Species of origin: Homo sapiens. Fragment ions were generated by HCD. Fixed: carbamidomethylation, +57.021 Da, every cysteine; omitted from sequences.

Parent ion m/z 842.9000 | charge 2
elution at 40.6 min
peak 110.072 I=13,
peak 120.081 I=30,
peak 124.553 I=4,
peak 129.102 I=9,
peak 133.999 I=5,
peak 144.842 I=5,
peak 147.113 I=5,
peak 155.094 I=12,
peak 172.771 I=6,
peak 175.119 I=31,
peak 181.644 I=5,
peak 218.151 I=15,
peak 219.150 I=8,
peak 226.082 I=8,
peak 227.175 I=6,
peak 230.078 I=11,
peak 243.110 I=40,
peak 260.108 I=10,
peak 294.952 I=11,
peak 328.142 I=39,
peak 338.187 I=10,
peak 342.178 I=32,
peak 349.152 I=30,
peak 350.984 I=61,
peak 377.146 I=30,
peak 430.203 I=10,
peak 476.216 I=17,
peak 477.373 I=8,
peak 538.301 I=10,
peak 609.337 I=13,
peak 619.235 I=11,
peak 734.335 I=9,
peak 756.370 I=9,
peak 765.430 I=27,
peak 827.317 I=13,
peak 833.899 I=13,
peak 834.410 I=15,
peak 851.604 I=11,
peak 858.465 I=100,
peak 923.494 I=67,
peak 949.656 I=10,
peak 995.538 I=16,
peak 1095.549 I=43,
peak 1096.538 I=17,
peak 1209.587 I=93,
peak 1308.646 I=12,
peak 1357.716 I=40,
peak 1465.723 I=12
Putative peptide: GGDFVNGDGTGVASIYR (confidence 0.90)
Elemental formula: C72H109N21O26; Calculated mass: 1683.7853 Da; Explained intensity: 43%; Bonds covered: 10 of 16; Protein match: Peptidyl-prolyl cis-trans isomerase H (PPIH, O43447); Taxon: Homo sapiens; Precursor neutral mass: 1683.785 Da
Assigned peaks: 175.12 (y1), 338.19 (y2), 538.30 (y4), 609.34 (y5), 765.43 (y7), 923.49 (y9), 1095.55 (y11), 1209.59 (y12), 1308.65 (y13), 230.08 (b3), 377.15 (b4), 476.22 (b5), 349.15 (a4), 833.90 (precursor-H2O++), 120.08 (imm. F)